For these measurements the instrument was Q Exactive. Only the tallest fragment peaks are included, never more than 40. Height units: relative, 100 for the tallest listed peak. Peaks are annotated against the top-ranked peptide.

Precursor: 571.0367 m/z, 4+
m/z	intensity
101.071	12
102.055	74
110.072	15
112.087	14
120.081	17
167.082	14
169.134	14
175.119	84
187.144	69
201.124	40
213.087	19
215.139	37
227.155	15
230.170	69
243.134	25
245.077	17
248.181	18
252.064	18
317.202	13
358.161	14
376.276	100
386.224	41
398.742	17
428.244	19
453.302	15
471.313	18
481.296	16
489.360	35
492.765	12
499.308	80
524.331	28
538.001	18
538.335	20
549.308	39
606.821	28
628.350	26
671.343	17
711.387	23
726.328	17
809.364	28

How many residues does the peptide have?
It contains 17 residues.

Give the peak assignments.
imm. E = 102.055, imm. R-NH3 = 112.087, y1+ = 175.119, whole tag = 230.170, b1+ = 317.202, internal LED = 358.161, b2-H3PO4+ = 386.224, y7++ = 428.244, y8++ = 492.765, b3-H3PO4+ = 499.308, y4-NH3+ = 524.331, y9++ = 549.308, y10++ = 606.821, b4-H3PO4+ = 628.350, y11++ = 671.343, b4+ = 726.328, b5-H2O+ = 809.364

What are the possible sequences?
[TMT6plex]-SS[Phospho]LETLEDIEENAPLRR
Confidence: strong
Not ruled out: none found

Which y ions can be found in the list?
y1, y7, y8, y9, y10 and y11.